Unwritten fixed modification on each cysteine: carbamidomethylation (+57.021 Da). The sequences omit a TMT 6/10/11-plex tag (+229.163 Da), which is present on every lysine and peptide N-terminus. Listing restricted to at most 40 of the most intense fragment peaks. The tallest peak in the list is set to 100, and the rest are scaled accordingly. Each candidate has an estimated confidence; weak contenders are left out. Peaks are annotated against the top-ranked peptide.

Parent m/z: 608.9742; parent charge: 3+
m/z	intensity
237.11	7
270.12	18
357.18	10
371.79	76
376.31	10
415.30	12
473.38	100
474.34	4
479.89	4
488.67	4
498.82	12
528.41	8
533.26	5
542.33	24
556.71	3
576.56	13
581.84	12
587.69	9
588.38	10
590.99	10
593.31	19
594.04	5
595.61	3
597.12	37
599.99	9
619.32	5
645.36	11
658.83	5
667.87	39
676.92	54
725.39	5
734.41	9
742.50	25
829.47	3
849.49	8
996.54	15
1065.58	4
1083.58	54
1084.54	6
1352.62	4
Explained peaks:
y1: 376.31
y2: 473.38
y2(2+): 237.11
y3: 588.38
y4: 645.36
y5: 742.50
y5(2+): 371.79
y6: 829.47
y6(2+): 415.30
y7(2+): 488.67
b4: 734.41
b5: 849.49
b6: 996.54
b6(2+): 498.82
b7: 1083.58
b7(2+): 542.33
b8(2+): 590.99
b9(2+): 619.32
b10: 1352.62
b10(2+): 676.92
y7-H2O(2+): 479.89
y9-H2O(2+): 594.04
b7-H2O: 1065.58
b7-H2O(2+): 533.26
b8-H2O(2+): 581.84
a3: 593.31
b7 13C: 1084.54
Leading candidate: FDELDM(+15.99)SPGDPK
Estimated probability: 0.99
Next best: n/a
Formula: C74[13C]8H127N15[15N]2O27S; Calculated mass: 1823.9017 Da; Precursor error: -0.5 ppm; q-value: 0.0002; Organism: Homo sapiens; Neutral mass: 1823.901 Da

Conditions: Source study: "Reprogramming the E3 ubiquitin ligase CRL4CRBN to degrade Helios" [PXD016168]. Species: Homo sapiens. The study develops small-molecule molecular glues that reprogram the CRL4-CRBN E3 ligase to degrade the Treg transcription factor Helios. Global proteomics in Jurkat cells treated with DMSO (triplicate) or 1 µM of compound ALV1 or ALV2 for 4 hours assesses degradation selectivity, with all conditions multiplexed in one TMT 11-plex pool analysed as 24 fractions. Experimental condition: run type: fraction series; strain: Jurkat; material: cells; health: T-cell acute lymphoblastic leukemia cell line; time: 4 hours; tmt channels: vehicle (DMSO) x3, ALV1 1 µM, ALV2 1 µM; fraction: 15. Enzyme: trypsin. Instrument and fragmentation method: Orbitrap Fusion Lumos, CID. Expect fragment mass errors of up to 0.5 m/z.